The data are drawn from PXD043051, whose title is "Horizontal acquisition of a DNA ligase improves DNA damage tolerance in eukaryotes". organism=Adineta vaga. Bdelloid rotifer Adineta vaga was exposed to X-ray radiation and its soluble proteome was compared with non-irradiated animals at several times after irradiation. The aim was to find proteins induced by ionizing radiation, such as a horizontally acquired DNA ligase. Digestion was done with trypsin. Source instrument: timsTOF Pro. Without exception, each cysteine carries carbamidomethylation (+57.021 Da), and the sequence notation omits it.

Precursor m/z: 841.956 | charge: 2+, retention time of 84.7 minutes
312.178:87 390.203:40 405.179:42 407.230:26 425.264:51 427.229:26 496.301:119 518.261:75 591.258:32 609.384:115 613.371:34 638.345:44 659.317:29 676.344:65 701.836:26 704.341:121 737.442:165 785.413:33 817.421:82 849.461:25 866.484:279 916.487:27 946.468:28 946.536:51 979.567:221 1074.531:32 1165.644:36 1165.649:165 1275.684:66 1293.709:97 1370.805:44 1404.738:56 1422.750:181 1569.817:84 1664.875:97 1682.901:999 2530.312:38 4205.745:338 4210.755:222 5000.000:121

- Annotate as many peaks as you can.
  312.178: y2 +HR | 425.264: y3 +L | 496.301: y4 +A | 609.384: y5 +I | 737.442: y6 +Q | 866.484: y7 +E | 979.567: y8 +L | 1165.649: y9 +W | 1293.709: y10 +Q | 1422.750: y11 +E | 1569.817: y12 +F | 785.413: y12^2 | 390.203: b3 +LFE | 518.261: b4 +Q | 704.341: b5 +W | 817.421: b6 +L | 946.468: b7 +E | 1074.531: b8 +Q | 849.461: y7-17 | 1404.738: y11-18 | 676.344: a5 | 1682.901: precursor | 405.179: internal FEQ | 591.258: internal FEQW

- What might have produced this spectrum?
  1. LFEQWLEQIALHR [very high, 99%]

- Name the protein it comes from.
  Pleckstrin homology domain-containing protein (KXQ929_LOCUS21800, A0A819GLW6, Adineta steineri), residues 216 to 228; the same sequence is also encoded elsewhere (other genes: 4).

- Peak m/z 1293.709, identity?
  Ion y10 is the peak at m/z 1293.709: the last 10 residues (QWLEQIALHR), charge 1+.